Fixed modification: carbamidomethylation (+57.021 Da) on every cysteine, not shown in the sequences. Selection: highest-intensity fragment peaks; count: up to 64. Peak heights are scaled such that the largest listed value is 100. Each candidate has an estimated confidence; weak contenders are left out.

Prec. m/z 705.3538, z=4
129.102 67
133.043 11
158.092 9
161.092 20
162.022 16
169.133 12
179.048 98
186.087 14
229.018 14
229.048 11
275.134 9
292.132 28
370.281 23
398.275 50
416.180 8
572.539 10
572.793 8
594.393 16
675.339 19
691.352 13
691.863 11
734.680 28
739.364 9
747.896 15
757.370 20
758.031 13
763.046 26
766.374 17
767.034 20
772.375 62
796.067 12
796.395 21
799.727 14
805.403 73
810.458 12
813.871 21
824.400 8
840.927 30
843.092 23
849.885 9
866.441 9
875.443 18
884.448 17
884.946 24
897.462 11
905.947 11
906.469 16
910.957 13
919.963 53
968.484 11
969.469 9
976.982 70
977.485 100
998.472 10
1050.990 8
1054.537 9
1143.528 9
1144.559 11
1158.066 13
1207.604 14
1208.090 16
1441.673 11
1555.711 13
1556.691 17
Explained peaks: 179.048 (y1), 292.132 (y2), 897.462 (b9), 739.364 (b13++), 1050.990 (b18++), 734.680 (b19+++), 1158.066 (b20++), 772.375 (b20+++), 1207.604 (b21++), 805.403 (b21+++), 843.092 (b22+++), 824.400 (y13-NH3++), 133.043 (imm(C(cam)))
Rank 1: KAVQADGQVKECYQSHRDTIVLLC (90%)
Modified residues: only the fixed ones
Chemical formula: C119H196N36O39S2
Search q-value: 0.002
From protein: Programmed cell death 6-interacting protein (PDCD6IP, Q8WUM4)
Species: Homo sapiens
Neutral mass: 2817.386 Da
Stretches of unproven order: K1-V9, K10-Y13, Q14-D18

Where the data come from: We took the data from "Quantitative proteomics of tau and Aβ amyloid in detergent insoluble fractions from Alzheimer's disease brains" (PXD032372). The sample originates from Homo sapiens. Proteolysis: Lys-N. Precursors were fragmented using HCD; instrument: Orbitrap Eclipse.